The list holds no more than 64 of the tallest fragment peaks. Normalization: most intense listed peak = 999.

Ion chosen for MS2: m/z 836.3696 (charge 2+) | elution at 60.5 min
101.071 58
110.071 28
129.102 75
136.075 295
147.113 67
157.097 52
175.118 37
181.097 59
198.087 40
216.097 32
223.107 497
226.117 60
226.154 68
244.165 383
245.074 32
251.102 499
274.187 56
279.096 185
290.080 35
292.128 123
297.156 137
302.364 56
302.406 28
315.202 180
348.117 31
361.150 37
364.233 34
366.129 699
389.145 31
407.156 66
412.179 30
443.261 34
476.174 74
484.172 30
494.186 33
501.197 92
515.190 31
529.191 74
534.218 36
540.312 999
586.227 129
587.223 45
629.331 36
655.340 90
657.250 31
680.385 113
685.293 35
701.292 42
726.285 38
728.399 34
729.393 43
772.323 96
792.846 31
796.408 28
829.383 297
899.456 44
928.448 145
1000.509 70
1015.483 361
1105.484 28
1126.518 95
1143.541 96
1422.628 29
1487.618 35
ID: SYDYQSVC(+71.04)DPGAAPK
P(correct): 0.90
PTMs: propionamide on C8 | Calculated monoisotopic mass: 1670.7246 Da | Error: +0.0 ppm | Share of listed intensity explained: 82% | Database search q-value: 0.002 | Observed mass: 1670.725 Da
Annotation: 101.07 is Imm-Q; 129.10 is y1-H2O; 136.08 is Imm-Y; 147.11 is y1; 198.09 is int(QS-H2O); 216.10 is int(QS); 223.11 is a2; 226.12 is int(PGA); 226.15 is y2-H2O; 244.17 is y2; 251.10 is b2; 279.10 is int(YD); 290.08 is int(C(+71.04)D); 292.13 is int(YQ); 297.16 is int(PGAA); 315.20 is y3; 348.12 is b3-H2O; 361.15 is int(SVC(+71.04)); 366.13 is b3; 389.15 is int(VC(+71.04)D); 407.16 is int(DYQ); 443.26 is y5; 476.17 is int(SVC(+71.04)D); 494.19 is int(DYQS); 501.20 is a4; 529.19 is b4; 540.31 is y6; 655.34 is y7; 657.25 is b5; 792.85 is y14++; 829.38 is y8; 928.45 is y9; 1015.48 is y10; 1126.52 is y11-NH3; 1143.54 is y11

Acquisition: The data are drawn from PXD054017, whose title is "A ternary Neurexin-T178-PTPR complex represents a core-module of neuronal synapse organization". The study's record names Mus musculus and Rattus norvegicus. The sample: material: brain membrane fraction; treatment: none (input membranes); method: Q Exactive HF-X, HCD top25. Cleaved with trypsin. The fragmentation method was HCD.